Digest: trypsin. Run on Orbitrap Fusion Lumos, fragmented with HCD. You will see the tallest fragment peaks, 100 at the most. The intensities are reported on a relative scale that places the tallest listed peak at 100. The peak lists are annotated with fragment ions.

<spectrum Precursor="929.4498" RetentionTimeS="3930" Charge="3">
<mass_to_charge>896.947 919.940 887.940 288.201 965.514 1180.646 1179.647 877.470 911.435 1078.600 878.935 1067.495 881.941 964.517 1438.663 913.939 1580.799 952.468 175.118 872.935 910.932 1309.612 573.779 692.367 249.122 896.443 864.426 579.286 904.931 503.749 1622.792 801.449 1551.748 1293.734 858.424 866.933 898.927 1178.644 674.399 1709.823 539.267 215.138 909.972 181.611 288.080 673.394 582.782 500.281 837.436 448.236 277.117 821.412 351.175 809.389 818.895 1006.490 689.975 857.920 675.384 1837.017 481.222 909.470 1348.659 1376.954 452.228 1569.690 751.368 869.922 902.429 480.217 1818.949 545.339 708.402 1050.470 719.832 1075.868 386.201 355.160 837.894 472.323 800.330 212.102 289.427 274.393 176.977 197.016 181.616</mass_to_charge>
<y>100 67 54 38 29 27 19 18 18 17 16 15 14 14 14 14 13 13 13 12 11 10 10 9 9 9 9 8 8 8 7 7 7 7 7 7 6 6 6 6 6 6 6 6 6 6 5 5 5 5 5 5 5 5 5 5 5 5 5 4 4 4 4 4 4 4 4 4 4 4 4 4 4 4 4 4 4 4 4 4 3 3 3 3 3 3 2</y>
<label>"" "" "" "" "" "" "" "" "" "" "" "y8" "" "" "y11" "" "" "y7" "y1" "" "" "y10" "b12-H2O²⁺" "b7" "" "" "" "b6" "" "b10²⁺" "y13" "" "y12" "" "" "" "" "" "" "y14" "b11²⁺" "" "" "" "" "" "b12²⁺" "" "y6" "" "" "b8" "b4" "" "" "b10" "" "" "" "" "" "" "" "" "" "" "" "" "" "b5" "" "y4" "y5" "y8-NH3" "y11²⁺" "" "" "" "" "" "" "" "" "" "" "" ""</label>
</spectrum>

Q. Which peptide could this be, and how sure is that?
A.
1. AAAHEVIEGQASALEELDDEYLKER | very strong

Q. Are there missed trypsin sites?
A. The peptide has 1, after K23.